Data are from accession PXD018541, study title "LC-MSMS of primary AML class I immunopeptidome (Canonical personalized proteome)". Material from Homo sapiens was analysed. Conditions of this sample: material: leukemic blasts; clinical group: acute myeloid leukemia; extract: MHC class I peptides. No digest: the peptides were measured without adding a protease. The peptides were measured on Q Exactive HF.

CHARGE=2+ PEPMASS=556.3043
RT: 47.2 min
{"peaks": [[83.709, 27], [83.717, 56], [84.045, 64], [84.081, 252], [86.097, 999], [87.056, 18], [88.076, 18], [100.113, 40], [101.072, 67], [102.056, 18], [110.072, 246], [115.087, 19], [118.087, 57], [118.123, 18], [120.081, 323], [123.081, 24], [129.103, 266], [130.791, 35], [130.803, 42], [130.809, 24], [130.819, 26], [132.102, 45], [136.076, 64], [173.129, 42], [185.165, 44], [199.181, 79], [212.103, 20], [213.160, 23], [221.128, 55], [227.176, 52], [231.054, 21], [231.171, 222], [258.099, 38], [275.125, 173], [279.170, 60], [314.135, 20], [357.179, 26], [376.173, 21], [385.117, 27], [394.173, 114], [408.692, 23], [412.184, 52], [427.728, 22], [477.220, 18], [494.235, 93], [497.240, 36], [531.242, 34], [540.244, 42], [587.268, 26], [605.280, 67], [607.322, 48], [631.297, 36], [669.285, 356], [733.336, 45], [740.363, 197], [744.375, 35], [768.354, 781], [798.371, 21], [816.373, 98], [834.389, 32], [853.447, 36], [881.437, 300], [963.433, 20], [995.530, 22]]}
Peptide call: HHHQEVILV
How sure: 0.99
Modified residues: none | Chemical formula: C50H78N16O13 | Theoretical neutral mass: 1110.5934 Da | Intensity explained: 64% | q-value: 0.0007 | Source protein: Transcriptional repressor protein YY1 (YY1, P25490) | Location: 98-106 | Taxon: Homo sapiens | Precursor neutral mass: 1110.594 Da | Order not fixed by the main ion series: none
Fragment assignments: 118.087 [y1+], 231.171 [y2+], 275.125 [b2+], 412.184 [b3+], 540.244 [b4+], 669.285 [b5+], 768.354 [b6+], 881.437 [b7+], 213.160 [y2-H2O+], 394.173 [b3-H2O+], 740.363 [a6+], 853.447 [a7+], 199.181 [internal IL-CO], 227.176 [internal IL], 357.179 [internal QEV], 494.235 [internal HQEV], 84.045 [imm(E-H2O)], 86.097 [imm(L/I)], 101.072 [imm(Q)], 102.056 [imm(E)], 110.072 [imm(H)]